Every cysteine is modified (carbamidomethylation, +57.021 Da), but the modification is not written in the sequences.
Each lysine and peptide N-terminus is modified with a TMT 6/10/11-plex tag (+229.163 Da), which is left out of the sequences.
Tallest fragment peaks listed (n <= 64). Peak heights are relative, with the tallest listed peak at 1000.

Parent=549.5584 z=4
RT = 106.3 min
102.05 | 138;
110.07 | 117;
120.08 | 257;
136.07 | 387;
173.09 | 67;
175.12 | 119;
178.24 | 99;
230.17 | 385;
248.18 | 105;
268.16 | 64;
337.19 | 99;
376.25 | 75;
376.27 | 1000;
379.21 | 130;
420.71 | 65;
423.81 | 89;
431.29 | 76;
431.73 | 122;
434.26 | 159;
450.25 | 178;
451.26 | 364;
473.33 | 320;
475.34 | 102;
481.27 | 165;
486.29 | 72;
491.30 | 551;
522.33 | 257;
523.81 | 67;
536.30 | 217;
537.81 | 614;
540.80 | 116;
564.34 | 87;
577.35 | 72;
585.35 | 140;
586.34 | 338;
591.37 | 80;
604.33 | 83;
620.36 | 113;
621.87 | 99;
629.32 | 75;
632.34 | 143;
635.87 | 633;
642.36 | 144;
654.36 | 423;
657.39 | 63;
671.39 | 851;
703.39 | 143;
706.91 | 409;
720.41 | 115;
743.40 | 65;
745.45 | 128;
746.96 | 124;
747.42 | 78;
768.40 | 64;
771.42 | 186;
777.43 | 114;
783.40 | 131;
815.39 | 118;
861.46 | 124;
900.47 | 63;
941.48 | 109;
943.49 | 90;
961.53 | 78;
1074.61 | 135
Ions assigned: y(1) 376.27, b(10)^2 671.39, b(9)^2 635.87, b(7)^2 537.81, y(2) 491.30, y(3) 654.36, b(11)^2 706.91, Imm-Y 136.07, cleaved tag 230.17, b(8)^2 586.34, Imm-F 120.08, b(12)^2 771.42, b(6)^2 481.27, Imm-E 102.05, b(7) 1074.61, y(4) 783.40, b(5)^2 431.73, b(6) 961.53, PVA internal 268.16
Hits: {"FAREEVIPVAAEYDK": "99%"}
Modified residues: only the fixed ones | Share of listed intensity explained: 56% | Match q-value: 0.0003 | From protein: Medium-chain specific acyl-CoA dehydrogenase, mitochondrial (ALDH1A3, A0ABI7Y1A1) | Protein positions: 115-129 | Protein's organism: Felis catus | Observed mass: 2194.204 Da

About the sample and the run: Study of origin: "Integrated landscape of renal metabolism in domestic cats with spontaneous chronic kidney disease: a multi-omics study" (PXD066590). The sample is from Felis catus. Sample conditions: material: kidney cortex. Peptides were generated by digestion with trypsin. Run on Orbitrap Fusion Lumos.